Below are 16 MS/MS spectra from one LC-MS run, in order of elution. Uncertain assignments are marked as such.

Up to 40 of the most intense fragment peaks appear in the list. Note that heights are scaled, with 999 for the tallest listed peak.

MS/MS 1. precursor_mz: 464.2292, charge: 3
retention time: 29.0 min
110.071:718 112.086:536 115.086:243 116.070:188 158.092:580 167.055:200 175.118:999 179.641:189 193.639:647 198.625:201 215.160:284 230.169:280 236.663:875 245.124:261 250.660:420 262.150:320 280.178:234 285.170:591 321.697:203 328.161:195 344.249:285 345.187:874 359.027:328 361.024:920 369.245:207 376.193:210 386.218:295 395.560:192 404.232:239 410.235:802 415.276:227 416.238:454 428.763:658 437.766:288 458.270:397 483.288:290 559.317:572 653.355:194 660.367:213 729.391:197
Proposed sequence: [TMT6plex]-RNS[Phospho]TTIM[Oxidation]SR, 0.75; [TMT6plex]-RNSTT[Phospho]IM[Oxidation]SR, 0.10; [TMT6plex]-RNST[Phospho]TIM[Oxidation]SR, 0.10
Assignments, assuming the first:
110.071:718 [unassigned] 112.086:536 [imm R-NH3] 115.086:243 [unassigned] 116.070:188 [unassigned] 158.092:580 [y1-NH3] 167.055:200 [unassigned] 175.118:999 [y1] 179.641:189 [unassigned] 193.639:647 [b1^2] 198.625:201 [unassigned] 215.160:284 [unassigned] 230.169:280 [whole tag] 236.663:875 [unassigned] 245.124:261 [y2-NH3] 250.660:420 [b2^2] 262.150:320 [y2] 280.178:234 [unassigned] 285.170:591 [b3-H3PO4^2] 321.697:203 [unassigned] 328.161:195 [unassigned] 344.249:285 [unassigned] 345.187:874 [y3-CH4SO] 359.027:328 [unassigned] 361.024:920 [unassigned] 369.245:207 [unassigned] 376.193:210 [unassigned] 386.218:295 [b5-H3PO4^2] 395.560:192 [unassigned] 404.232:239 [unassigned] 410.235:802 [unassigned] 415.276:227 [unassigned] 416.238:454 [unassigned] 428.763:658 [unassigned] 437.766:288 [unassigned] 458.270:397 [y4-CH4SO] 483.288:290 [b2-NH3] 559.317:572 [y5-CH4SO] 653.355:194 [unassigned] 660.367:213 [y6-CH4SO] 729.391:197 [unassigned]

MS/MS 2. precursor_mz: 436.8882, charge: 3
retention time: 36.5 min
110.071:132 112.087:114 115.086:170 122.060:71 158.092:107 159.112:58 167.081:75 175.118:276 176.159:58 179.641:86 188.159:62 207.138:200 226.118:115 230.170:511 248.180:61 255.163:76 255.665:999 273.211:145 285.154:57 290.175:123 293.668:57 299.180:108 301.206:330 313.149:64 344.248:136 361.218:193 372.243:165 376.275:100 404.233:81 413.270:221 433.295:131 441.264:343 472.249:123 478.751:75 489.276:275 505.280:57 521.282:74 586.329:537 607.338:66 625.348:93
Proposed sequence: [TMT6plex]-AAS[Phospho]PSPQSVR, 0.80; [TMT6plex]-AASPS[Phospho]PQSVR, 0.20
Assignments, assuming the first:
110.071:132 [unassigned] 112.087:114 [imm R-NH3] 115.086:170 [unassigned] 122.060:71 [unassigned] 158.092:107 [y1-NH3] 159.112:58 [unassigned] 167.081:75 [unassigned] 175.118:276 [y1] 176.159:58 [unassigned] 179.641:86 [unassigned] 188.159:62 [unassigned] 207.138:200 [unassigned] 226.118:115 [internal-PQ] 230.170:511 [whole tag] 248.180:61 [unassigned] 255.163:76 [unassigned] 255.665:999 [unassigned] 273.211:145 [a1] 285.154:57 [y5-NH3^2] 290.175:123 [unassigned] 293.668:57 [y5^2] 299.180:108 [unassigned] 301.206:330 [b1] 313.149:64 [internal-SPQ] 344.248:136 [a2] 361.218:193 [y3] 372.243:165 [b2] 376.275:100 [unassigned] 404.233:81 [precursor-H3PO4^3] 413.270:221 [unassigned] 433.295:131 [unassigned] 441.264:343 [b3-H3PO4] 472.249:123 [y4-NH3] 478.751:75 [unassigned] 489.276:275 [y4] 505.280:57 [unassigned] 521.282:74 [unassigned] 586.329:537 [y5] 607.338:66 [unassigned] 625.348:93 [b5-H3PO4]

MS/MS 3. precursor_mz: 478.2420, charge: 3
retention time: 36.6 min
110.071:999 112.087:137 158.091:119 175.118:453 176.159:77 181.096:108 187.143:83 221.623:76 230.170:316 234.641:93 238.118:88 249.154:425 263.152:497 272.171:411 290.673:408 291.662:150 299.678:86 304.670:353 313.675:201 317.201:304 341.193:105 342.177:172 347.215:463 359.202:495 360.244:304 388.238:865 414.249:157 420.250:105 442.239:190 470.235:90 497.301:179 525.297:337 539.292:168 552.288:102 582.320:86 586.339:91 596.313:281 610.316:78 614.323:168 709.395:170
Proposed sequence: [TMT6plex]-SAHTLGPT[Phospho]PSR, 0.98
Assignments:
110.071:999 [imm H] 112.087:137 [imm R-NH3] 158.091:119 [y1-NH3] 175.118:453 [y1] 176.159:77 [unassigned] 181.096:108 [unassigned] 187.143:83 [unassigned] 221.623:76 [y4-H3PO4^2] 230.170:316 [whole tag] 234.641:93 [unassigned] 238.118:88 [unassigned] 249.154:425 [unassigned] 263.152:497 [b3^2] 272.171:411 [unassigned] 290.673:408 [unassigned] 291.662:150 [unassigned] 299.678:86 [unassigned] 304.670:353 [b4-H2O^2] 313.675:201 [b4^2] 317.201:304 [b1] 341.193:105 [y3-H2O] 342.177:172 [y3-NH3] 347.215:463 [unassigned] 359.202:495 [y3] 360.244:304 [a2] 388.238:865 [b2] 414.249:157 [unassigned] 420.250:105 [unassigned] 442.239:190 [y4-H3PO4] 470.235:90 [unassigned] 497.301:179 [a3] 525.297:337 [b3] 539.292:168 [y5-H3PO4] 552.288:102 [unassigned] 582.320:86 [unassigned] 586.339:91 [unassigned] 596.313:281 [y6-H3PO4] 610.316:78 [unassigned] 614.323:168 [unassigned] 709.395:170 [y7-H3PO4]

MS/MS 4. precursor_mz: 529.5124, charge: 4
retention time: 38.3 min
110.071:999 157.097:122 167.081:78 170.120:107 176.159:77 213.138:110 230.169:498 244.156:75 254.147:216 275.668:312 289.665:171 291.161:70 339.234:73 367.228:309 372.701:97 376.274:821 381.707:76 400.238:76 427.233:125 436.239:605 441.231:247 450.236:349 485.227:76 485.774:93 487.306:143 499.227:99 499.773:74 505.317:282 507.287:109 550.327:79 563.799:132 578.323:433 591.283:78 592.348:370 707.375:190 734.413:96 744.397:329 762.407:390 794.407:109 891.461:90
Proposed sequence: [TMT6plex]-HAS[Phospho]APSHVQPSDSEK[TMT6plex], 0.99
Assignments:
110.071:999 [imm H] 157.097:122 [unassigned] 167.081:78 [unassigned] 170.120:107 [unassigned] 176.159:77 [unassigned] 213.138:110 [unassigned] 230.169:498 [whole tag] 244.156:75 [y2-H2O^2] 254.147:216 [b3-H3PO4^2] 275.668:312 [unassigned] 289.665:171 [b4-H3PO4^2] 291.161:70 [unassigned] 339.234:73 [a1] 367.228:309 [b1] 372.701:97 [unassigned] 376.274:821 [y1] 381.707:76 [b6-H3PO4^2] 400.238:76 [unassigned] 427.233:125 [unassigned] 436.239:605 [unassigned] 441.231:247 [unassigned] 450.236:349 [b7-H3PO4^2] 485.227:76 [unassigned] 485.774:93 [unassigned] 487.306:143 [y2-H2O] 499.227:99 [b7^2] 499.773:74 [b8-H3PO4^2] 505.317:282 [y2] 507.287:109 [b3-H3PO4] 550.327:79 [unassigned] 563.799:132 [b9-H3PO4^2] 578.323:433 [b4-H3PO4] 591.283:78 [unassigned] 592.348:370 [y3] 707.375:190 [y4] 734.413:96 [unassigned] 744.397:329 [unassigned] 762.407:390 [b6-H3PO4] 794.407:109 [y5] 891.461:90 [y6]

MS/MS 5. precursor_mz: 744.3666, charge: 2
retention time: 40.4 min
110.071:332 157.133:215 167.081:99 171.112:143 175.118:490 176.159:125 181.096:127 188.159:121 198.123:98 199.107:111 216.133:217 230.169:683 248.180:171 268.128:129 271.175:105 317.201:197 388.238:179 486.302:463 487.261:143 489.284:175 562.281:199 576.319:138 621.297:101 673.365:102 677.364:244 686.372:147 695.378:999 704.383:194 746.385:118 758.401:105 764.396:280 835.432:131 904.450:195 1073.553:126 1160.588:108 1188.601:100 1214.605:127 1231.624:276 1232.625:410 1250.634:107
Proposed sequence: [TMT6plex]-SATSTSAS[Phospho]PTLR, 0.99
Assignments:
110.071:332 [unassigned] 157.133:215 [unassigned] 167.081:99 [unassigned] 171.112:143 [internal-PT-CO] 175.118:490 [y1] 176.159:125 [unassigned] 181.096:127 [internal-PT-H2O] 188.159:121 [unassigned] 198.123:98 [unassigned] 199.107:111 [internal-PT] 216.133:217 [unassigned] 230.169:683 [whole tag] 248.180:171 [unassigned] 268.128:129 [unassigned] 271.175:105 [y2-NH3] 317.201:197 [b1] 388.238:179 [b2] 486.302:463 [y4] 487.261:143 [unassigned] 489.284:175 [b3] 562.281:199 [unassigned] 576.319:138 [b4] 621.297:101 [unassigned] 673.365:102 [unassigned] 677.364:244 [b5] 686.372:147 [unassigned] 695.378:999 [precursor-H3PO4^2] 704.383:194 [unassigned] 746.385:118 [b6-H2O] 758.401:105 [unassigned] 764.396:280 [b6] 835.432:131 [b7] 904.450:195 [b8-H3PO4] 1073.553:126 [y11-H3PO4] 1160.588:108 [unassigned] 1188.601:100 [unassigned] 1214.605:127 [unassigned] 1231.624:276 [unassigned] 1232.625:410 [unassigned] 1250.634:107 [unassigned]

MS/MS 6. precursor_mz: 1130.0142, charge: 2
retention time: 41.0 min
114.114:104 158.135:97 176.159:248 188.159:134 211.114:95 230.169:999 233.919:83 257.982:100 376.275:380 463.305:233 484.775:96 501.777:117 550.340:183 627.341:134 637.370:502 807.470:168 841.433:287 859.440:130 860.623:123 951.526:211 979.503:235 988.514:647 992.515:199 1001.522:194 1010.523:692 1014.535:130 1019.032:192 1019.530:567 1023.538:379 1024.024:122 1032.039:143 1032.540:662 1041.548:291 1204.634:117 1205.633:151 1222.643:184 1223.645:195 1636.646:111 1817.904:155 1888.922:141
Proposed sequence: [TMT6plex]-TSRDTS[Phospho]PSS[Phospho]GSAVSSSK[TMT6plex], 0.20; [TMT6plex]-TS[Phospho]RDTS[Phospho]PSSGSAVSSSK[TMT6plex], 0.10; [TMT6plex]-TSRDT[Phospho]S[Phospho]PSSGSAVSSSK[TMT6plex], 0.10; [TMT6plex]-T[Phospho]SRDTS[Phospho]PSSGSAVSSSK[TMT6plex], 0.05
Assignments, assuming the first:
114.114:104 [unassigned] 158.135:97 [unassigned] 176.159:248 [unassigned] 188.159:134 [unassigned] 211.114:95 [unassigned] 230.169:999 [whole tag] 233.919:83 [unassigned] 257.982:100 [unassigned] 376.275:380 [y1] 463.305:233 [y2] 484.775:96 [unassigned] 501.777:117 [unassigned] 550.340:183 [y3] 627.341:134 [unassigned] 637.370:502 [y4] 807.470:168 [y6] 841.433:287 [unassigned] 859.440:130 [b6-H3PO4] 860.623:123 [unassigned] 951.526:211 [y8] 979.503:235 [unassigned] 988.514:647 [unassigned] 992.515:199 [unassigned] 1001.522:194 [unassigned] 1010.523:692 [unassigned] 1014.535:130 [unassigned] 1019.032:192 [unassigned] 1019.530:567 [unassigned] 1023.538:379 [unassigned] 1024.024:122 [unassigned] 1032.039:143 [unassigned] 1032.540:662 [unassigned] 1041.548:291 [unassigned] 1204.634:117 [y11-H3PO4] 1205.633:151 [y11-H3PO4 13C] 1222.643:184 [unassigned] 1223.645:195 [unassigned] 1636.646:111 [unassigned] 1817.904:155 [unassigned] 1888.922:141 [unassigned]

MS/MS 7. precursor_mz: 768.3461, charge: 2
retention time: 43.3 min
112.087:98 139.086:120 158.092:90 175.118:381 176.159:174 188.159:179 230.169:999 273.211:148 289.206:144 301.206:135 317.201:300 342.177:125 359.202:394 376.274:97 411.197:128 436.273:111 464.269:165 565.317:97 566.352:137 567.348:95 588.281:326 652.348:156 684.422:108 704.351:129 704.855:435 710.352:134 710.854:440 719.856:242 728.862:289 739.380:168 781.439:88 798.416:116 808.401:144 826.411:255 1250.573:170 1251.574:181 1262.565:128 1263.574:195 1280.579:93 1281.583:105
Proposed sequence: [TMT6plex]-SFTSSSPSS[Phospho]PSR, 0.75; [TMT6plex]-SFTSSSPS[Phospho]SPSR, 0.10
Assignments, assuming the first:
112.087:98 [imm R-NH3] 139.086:120 [unassigned] 158.092:90 [y1-NH3] 175.118:381 [y1] 176.159:174 [unassigned] 188.159:179 [unassigned] 230.169:999 [whole tag] 273.211:148 [unassigned] 289.206:144 [a1] 301.206:135 [unassigned] 317.201:300 [b1] 342.177:125 [y3-NH3] 359.202:394 [y3] 376.274:97 [unassigned] 411.197:128 [unassigned] 436.273:111 [a2] 464.269:165 [b2] 565.317:97 [b3] 566.352:137 [unassigned] 567.348:95 [unassigned] 588.281:326 [unassigned] 652.348:156 [b4] 684.422:108 [unassigned] 704.351:129 [unassigned] 704.855:435 [unassigned] 710.352:134 [unassigned] 710.854:440 [unassigned] 719.856:242 [unassigned] 728.862:289 [unassigned] 739.380:168 [b5] 781.439:88 [unassigned] 798.416:116 [a6] 808.401:144 [b6-H2O] 826.411:255 [b6] 1250.573:170 [unassigned] 1251.574:181 [unassigned] 1262.565:128 [unassigned] 1263.574:195 [unassigned] 1280.579:93 [unassigned] 1281.583:105 [unassigned]

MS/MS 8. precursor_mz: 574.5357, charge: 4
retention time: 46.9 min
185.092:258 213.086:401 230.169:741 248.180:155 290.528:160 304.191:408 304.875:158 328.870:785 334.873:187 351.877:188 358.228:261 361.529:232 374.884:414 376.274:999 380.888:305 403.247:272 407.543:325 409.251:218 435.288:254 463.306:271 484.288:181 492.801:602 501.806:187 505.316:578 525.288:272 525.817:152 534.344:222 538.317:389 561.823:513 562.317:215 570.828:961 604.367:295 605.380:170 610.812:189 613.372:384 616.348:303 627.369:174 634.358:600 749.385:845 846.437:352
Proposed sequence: [TMT6plex]-RK[TMT6plex]GS[Phospho]DSS[Phospho]IPDEEK[TMT6plex], 0.55; [TMT6plex]-RK[TMT6plex]GS[Phospho]DS[Phospho]SIPDEEK[TMT6plex], 0.40
Assignments, assuming the first:
185.092:258 [unassigned] 213.086:401 [unassigned] 230.169:741 [whole tag] 248.180:155 [unassigned] 290.528:160 [unassigned] 304.191:408 [unassigned] 304.875:158 [unassigned] 328.870:785 [unassigned] 334.873:187 [unassigned] 351.877:188 [unassigned] 358.228:261 [unassigned] 361.529:232 [b5^3] 374.884:414 [unassigned] 376.274:999 [y1] 380.888:305 [unassigned] 403.247:272 [unassigned] 407.543:325 [unassigned] 409.251:218 [unassigned] 435.288:254 [b4-H3PO4^2] 463.306:271 [unassigned] 484.288:181 [unassigned] 492.801:602 [b5-H3PO4^2] 501.806:187 [unassigned] 505.316:578 [y2] 525.288:272 [unassigned] 525.817:152 [unassigned] 534.344:222 [unassigned] 538.317:389 [unassigned] 561.823:513 [unassigned] 562.317:215 [unassigned] 570.828:961 [unassigned] 604.367:295 [unassigned] 605.380:170 [unassigned] 610.812:189 [unassigned] 613.372:384 [unassigned] 616.348:303 [y3-H2O] 627.369:174 [unassigned] 634.358:600 [y3] 749.385:845 [y4] 846.437:352 [y5]

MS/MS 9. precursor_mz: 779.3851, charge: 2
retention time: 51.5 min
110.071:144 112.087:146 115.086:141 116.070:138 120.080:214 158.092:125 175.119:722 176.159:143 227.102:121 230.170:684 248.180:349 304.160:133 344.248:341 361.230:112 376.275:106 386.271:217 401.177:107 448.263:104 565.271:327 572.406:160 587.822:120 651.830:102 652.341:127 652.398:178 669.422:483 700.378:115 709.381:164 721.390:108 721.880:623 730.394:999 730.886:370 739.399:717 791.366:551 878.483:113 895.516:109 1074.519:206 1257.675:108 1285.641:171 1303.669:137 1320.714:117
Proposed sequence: [TMT6plex]-RTLS[Phospho]PEFNER, 0.95
Assignments:
110.071:144 [unassigned] 112.087:146 [imm R-NH3] 115.086:141 [unassigned] 116.070:138 [unassigned] 120.080:214 [imm F] 158.092:125 [y1-NH3] 175.119:722 [y1] 176.159:143 [unassigned] 227.102:121 [internal-PE] 230.170:684 [whole tag] 248.180:349 [unassigned] 304.160:133 [y2] 344.248:341 [unassigned] 361.230:112 [unassigned] 376.275:106 [unassigned] 386.271:217 [b1] 401.177:107 [y3-NH3] 448.263:104 [b6-H3PO4^2] 565.271:327 [y4] 572.406:160 [a3] 587.822:120 [unassigned] 651.830:102 [unassigned] 652.341:127 [unassigned] 652.398:178 [unassigned] 669.422:483 [b4-H3PO4] 700.378:115 [unassigned] 709.381:164 [unassigned] 721.390:108 [unassigned] 721.880:623 [unassigned] 730.394:999 [precursor-H3PO4^2] 730.886:370 [unassigned] 739.399:717 [unassigned] 791.366:551 [y6] 878.483:113 [unassigned] 895.516:109 [b6-H3PO4] 1074.519:206 [y9-H3PO4] 1257.675:108 [unassigned] 1285.641:171 [unassigned] 1303.669:137 [unassigned] 1320.714:117 [unassigned]

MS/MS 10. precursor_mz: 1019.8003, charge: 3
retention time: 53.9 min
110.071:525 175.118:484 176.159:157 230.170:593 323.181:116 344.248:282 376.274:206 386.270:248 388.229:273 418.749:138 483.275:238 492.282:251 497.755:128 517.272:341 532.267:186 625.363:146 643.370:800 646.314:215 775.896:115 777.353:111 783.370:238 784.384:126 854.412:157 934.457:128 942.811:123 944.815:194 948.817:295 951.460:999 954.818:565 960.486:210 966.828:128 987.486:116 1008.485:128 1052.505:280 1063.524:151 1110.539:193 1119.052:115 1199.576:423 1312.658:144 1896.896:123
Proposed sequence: [TMT6plex]-RTSS[Phospho]PRS[Phospho]PPSSSEIFTPAHEENVR, 0.70; [TMT6plex]-RTS[Phospho]SPRS[Phospho]PPSSSEIFTPAHEENVR, 0.10; [TMT6plex]-RT[Phospho]SSPRS[Phospho]PPSSSEIFTPAHEENVR, 0.05
Assignments, assuming the first:
110.071:525 [imm H] 175.118:484 [y1] 176.159:157 [unassigned] 230.170:593 [whole tag] 323.181:116 [unassigned] 344.248:282 [unassigned] 376.274:206 [unassigned] 386.270:248 [b1] 388.229:273 [y3] 418.749:138 [unassigned] 483.275:238 [unassigned] 492.282:251 [unassigned] 497.755:128 [b6^2] 517.272:341 [y4] 532.267:186 [b7-H3PO4^2] 625.363:146 [unassigned] 643.370:800 [b4-H3PO4] 646.314:215 [y5] 775.896:115 [unassigned] 777.353:111 [unassigned] 783.370:238 [y6] 784.384:126 [unassigned] 854.412:157 [y7] 934.457:128 [unassigned] 942.811:123 [unassigned] 944.815:194 [unassigned] 948.817:295 [unassigned] 951.460:999 [y8] 954.818:565 [unassigned] 960.486:210 [unassigned] 966.828:128 [unassigned] 987.486:116 [unassigned] 1008.485:128 [unassigned] 1052.505:280 [y9] 1063.524:151 [b7-H3PO4] 1110.539:193 [unassigned] 1119.052:115 [unassigned] 1199.576:423 [y10] 1312.658:144 [y11] 1896.896:123 [y17]

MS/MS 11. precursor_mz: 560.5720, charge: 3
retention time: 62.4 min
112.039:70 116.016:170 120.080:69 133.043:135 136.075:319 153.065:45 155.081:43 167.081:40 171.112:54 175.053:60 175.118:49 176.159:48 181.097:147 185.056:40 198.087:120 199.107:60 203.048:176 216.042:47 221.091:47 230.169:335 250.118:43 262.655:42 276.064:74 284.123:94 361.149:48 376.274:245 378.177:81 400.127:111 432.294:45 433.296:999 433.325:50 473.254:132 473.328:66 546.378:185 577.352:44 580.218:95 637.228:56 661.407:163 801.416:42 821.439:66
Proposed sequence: [Acetyl]-C[Carbamidomethyl]NT[Phospho]PTYC[Carbamidomethyl]DLGK[TMT6plex], 0.90; [Acetyl]-C[Carbamidomethyl]NTPTY[Phospho]C[Carbamidomethyl]DLGK[TMT6plex], 0.05
Assignments, assuming the first:
112.039:70 [unassigned] 116.016:170 [unassigned] 120.080:69 [unassigned] 133.043:135 [imm C(cam)] 136.075:319 [imm Y] 153.065:45 [unassigned] 155.081:43 [unassigned] 167.081:40 [unassigned] 171.112:54 [internal-LG] 175.053:60 [a1] 175.118:49 [unassigned] 176.159:48 [unassigned] 181.097:147 [internal-PT-H2O] 185.056:40 [unassigned] 198.087:120 [unassigned] 199.107:60 [internal-PT] 203.048:176 [b1] 216.042:47 [unassigned] 221.091:47 [unassigned] 230.169:335 [whole tag] 250.118:43 [unassigned] 262.655:42 [unassigned] 276.064:74 [internal-C[Carbamidomethyl]D] 284.123:94 [unassigned] 361.149:48 [unassigned] 376.274:245 [y1] 378.177:81 [unassigned] 400.127:111 [b3-H3PO4] 432.294:45 [unassigned] 433.296:999 [y2] 433.325:50 [unassigned] 473.254:132 [unassigned] 473.328:66 [unassigned] 546.378:185 [y3] 577.352:44 [unassigned] 580.218:95 [unassigned] 637.228:56 [internal-PTYC[Carbamidomethyl]D] 661.407:163 [y4] 801.416:42 [unassigned] 821.439:66 [y5]

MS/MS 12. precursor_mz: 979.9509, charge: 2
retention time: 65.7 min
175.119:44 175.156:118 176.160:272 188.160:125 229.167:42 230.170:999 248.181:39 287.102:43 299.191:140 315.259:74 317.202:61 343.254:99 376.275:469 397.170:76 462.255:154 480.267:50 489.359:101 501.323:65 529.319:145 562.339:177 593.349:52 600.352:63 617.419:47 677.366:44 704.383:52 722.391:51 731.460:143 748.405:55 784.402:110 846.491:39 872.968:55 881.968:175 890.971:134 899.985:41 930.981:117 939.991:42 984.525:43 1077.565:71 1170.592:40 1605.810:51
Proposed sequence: [TMT6plex]-SYLEGS[Phospho]S[Phospho]DNQLK[TMT6plex], 0.99
Assignments:
175.119:44 [unassigned] 175.156:118 [unassigned] 176.160:272 [unassigned] 188.160:125 [unassigned] 229.167:42 [unassigned] 230.170:999 [whole tag] 248.181:39 [unassigned] 287.102:43 [unassigned] 299.191:140 [unassigned] 315.259:74 [unassigned] 317.202:61 [b1] 343.254:99 [unassigned] 376.275:469 [y1] 397.170:76 [unassigned] 462.255:154 [b2-H2O] 480.267:50 [b2] 489.359:101 [y2] 501.323:65 [unassigned] 529.319:145 [unassigned] 562.339:177 [unassigned] 593.349:52 [b3] 600.352:63 [unassigned] 617.419:47 [y3] 677.366:44 [unassigned] 704.383:52 [b4-H2O] 722.391:51 [b4] 731.460:143 [y4] 748.405:55 [unassigned] 784.402:110 [unassigned] 846.491:39 [y5] 872.968:55 [unassigned] 881.968:175 [unassigned] 890.971:134 [unassigned] 899.985:41 [unassigned] 930.981:117 [unassigned] 939.991:42 [unassigned] 984.525:43 [unassigned] 1077.565:71 [unassigned] 1170.592:40 [unassigned] 1605.810:51 [unassigned]

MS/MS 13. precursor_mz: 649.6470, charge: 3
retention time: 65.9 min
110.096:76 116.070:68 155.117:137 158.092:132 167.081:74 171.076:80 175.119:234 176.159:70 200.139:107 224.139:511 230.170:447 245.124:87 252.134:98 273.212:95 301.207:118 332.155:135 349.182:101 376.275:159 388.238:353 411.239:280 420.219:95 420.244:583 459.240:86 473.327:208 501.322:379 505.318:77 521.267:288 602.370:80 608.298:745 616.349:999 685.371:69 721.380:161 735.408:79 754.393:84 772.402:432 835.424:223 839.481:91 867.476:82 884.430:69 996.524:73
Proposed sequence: [TMT6plex]-ASIDS[Phospho]SLENLSTASSR, 0.50; [TMT6plex]-ASIDSS[Phospho]LENLSTASSR, 0.45
Assignments, assuming the first:
110.096:76 [unassigned] 116.070:68 [unassigned] 155.117:137 [unassigned] 158.092:132 [y1-NH3] 167.081:74 [unassigned] 171.076:80 [unassigned] 175.119:234 [y1] 176.159:70 [unassigned] 200.139:107 [unassigned] 224.139:511 [unassigned] 230.170:447 [whole tag] 245.124:87 [y2-NH3] 252.134:98 [y5-H2O^2] 273.212:95 [a1] 301.207:118 [b1] 332.155:135 [y3-NH3] 349.182:101 [y3] 376.275:159 [unassigned] 388.238:353 [b2] 411.239:280 [unassigned] 420.219:95 [y4] 420.244:583 [unassigned] 459.240:86 [unassigned] 473.327:208 [a3] 501.322:379 [b3] 505.318:77 [unassigned] 521.267:288 [y5] 602.370:80 [unassigned] 608.298:745 [y6] 616.349:999 [b4] 685.371:69 [b5-H3PO4] 721.380:161 [y7] 735.408:79 [unassigned] 754.393:84 [unassigned] 772.402:432 [b6-H3PO4] 835.424:223 [y8] 839.481:91 [unassigned] 867.476:82 [unassigned] 884.430:69 [unassigned] 996.524:73 [unassigned]

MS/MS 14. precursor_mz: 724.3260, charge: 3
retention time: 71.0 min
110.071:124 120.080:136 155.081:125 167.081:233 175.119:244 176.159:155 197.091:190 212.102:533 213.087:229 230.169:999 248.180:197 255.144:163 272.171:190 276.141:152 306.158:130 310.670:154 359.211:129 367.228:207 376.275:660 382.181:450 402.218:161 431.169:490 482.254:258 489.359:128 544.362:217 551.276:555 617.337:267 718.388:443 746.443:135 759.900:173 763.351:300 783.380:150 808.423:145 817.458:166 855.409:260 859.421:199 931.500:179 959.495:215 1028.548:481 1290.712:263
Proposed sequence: [TMT6plex]-HDS[Phospho]PDLAPNVTYS[Phospho]LPR, 0.85; [TMT6plex]-HDS[Phospho]PDLAPNVT[Phospho]YSLPR, 0.05
Assignments, assuming the first:
110.071:124 [imm H] 120.080:136 [unassigned] 155.081:125 [unassigned] 167.081:233 [unassigned] 175.119:244 [y1] 176.159:155 [unassigned] 197.091:190 [unassigned] 212.102:533 [internal-PN] 213.087:229 [internal-PD] 230.169:999 [whole tag] 248.180:197 [unassigned] 255.144:163 [y2-NH3] 272.171:190 [y2] 276.141:152 [b3-H3PO4^2] 306.158:130 [unassigned] 310.670:154 [unassigned] 359.211:129 [unassigned] 367.228:207 [b1] 376.275:660 [unassigned] 382.181:450 [b5-H3PO4^2] 402.218:161 [unassigned] 431.169:490 [b5^2] 482.254:258 [b2] 489.359:128 [unassigned] 544.362:217 [unassigned] 551.276:555 [b3-H3PO4] 617.337:267 [y5-H3PO4] 718.388:443 [y6-H3PO4] 746.443:135 [unassigned] 759.900:173 [unassigned] 763.351:300 [b5-H3PO4] 783.380:150 [unassigned] 808.423:145 [unassigned] 817.458:166 [y7-H3PO4] 855.409:260 [unassigned] 859.421:199 [unassigned] 931.500:179 [y8-H3PO4] 959.495:215 [unassigned] 1028.548:481 [y9-H3PO4] 1290.712:263 [unassigned]

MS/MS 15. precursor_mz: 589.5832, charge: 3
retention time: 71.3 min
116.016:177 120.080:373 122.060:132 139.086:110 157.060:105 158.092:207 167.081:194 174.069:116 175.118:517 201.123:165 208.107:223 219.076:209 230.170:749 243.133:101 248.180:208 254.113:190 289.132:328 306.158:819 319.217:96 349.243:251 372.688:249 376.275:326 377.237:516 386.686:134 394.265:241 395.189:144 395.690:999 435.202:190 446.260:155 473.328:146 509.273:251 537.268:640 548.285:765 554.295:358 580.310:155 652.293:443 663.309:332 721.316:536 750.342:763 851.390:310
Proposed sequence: [TMT6plex]-FC[Carbamidomethyl]DS[Phospho]PTSDLEMR, 0.99
Assignments:
116.016:177 [unassigned] 120.080:373 [imm F] 122.060:132 [unassigned] 139.086:110 [unassigned] 157.060:105 [unassigned] 158.092:207 [y1-NH3] 167.081:194 [unassigned] 174.069:116 [unassigned] 175.118:517 [y1] 201.123:165 [unassigned] 208.107:223 [unassigned] 219.076:209 [unassigned] 230.170:749 [whole tag] 243.133:101 [internal-LE] 248.180:208 [unassigned] 254.113:190 [unassigned] 289.132:328 [y2-NH3] 306.158:819 [y2] 319.217:96 [unassigned] 349.243:251 [a1] 372.688:249 [unassigned] 376.275:326 [unassigned] 377.237:516 [b1] 386.686:134 [unassigned] 394.265:241 [unassigned] 395.189:144 [unassigned] 395.690:999 [unassigned] 435.202:190 [y3] 446.260:155 [unassigned] 473.328:146 [unassigned] 509.273:251 [a2] 537.268:640 [b2] 548.285:765 [y4] 554.295:358 [unassigned] 580.310:155 [unassigned] 652.293:443 [b3] 663.309:332 [y5] 721.316:536 [b4-H3PO4] 750.342:763 [y6] 851.390:310 [y7]

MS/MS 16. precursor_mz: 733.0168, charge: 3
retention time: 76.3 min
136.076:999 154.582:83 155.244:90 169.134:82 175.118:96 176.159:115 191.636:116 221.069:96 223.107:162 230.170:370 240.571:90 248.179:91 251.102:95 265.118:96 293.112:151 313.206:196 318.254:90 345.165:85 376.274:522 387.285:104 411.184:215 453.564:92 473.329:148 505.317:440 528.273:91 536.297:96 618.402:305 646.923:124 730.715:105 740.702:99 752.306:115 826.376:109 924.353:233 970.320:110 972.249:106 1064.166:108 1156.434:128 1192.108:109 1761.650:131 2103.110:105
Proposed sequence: [TMT6plex]-T[Phospho]PEDGDYSYEIIEK[TMT6plex], 0.90
Assignments:
136.076:999 [imm Y] 154.582:83 [unassigned] 155.244:90 [unassigned] 169.134:82 [unassigned] 175.118:96 [unassigned] 176.159:115 [unassigned] 191.636:116 [unassigned] 221.069:96 [unassigned] 223.107:162 [internal-YS-CO] 230.170:370 [whole tag] 240.571:90 [unassigned] 248.179:91 [unassigned] 251.102:95 [internal-YS] 265.118:96 [internal-YE-CO] 293.112:151 [internal-YE] 313.206:196 [unassigned] 318.254:90 [unassigned] 345.165:85 [unassigned] 376.274:522 [y1] 387.285:104 [unassigned] 411.184:215 [b1] 453.564:92 [unassigned] 473.329:148 [unassigned] 505.317:440 [y2] 528.273:91 [unassigned] 536.297:96 [unassigned] 618.402:305 [y3] 646.923:124 [unassigned] 730.715:105 [unassigned] 740.702:99 [unassigned] 752.306:115 [b4] 826.376:109 [b6-H3PO4] 924.353:233 [b6] 970.320:110 [unassigned] 972.249:106 [unassigned] 1064.166:108 [unassigned] 1156.434:128 [b8-H2O] 1192.108:109 [unassigned] 1761.650:131 [unassigned] 2103.110:105 [unassigned]

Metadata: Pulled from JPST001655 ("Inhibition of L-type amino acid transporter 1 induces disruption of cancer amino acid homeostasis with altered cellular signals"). Biological source: Homo sapiens. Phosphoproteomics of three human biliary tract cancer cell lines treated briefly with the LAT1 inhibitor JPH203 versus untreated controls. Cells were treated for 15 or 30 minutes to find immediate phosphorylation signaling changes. The protease used was trypsin. Data were collected on Q Exactive.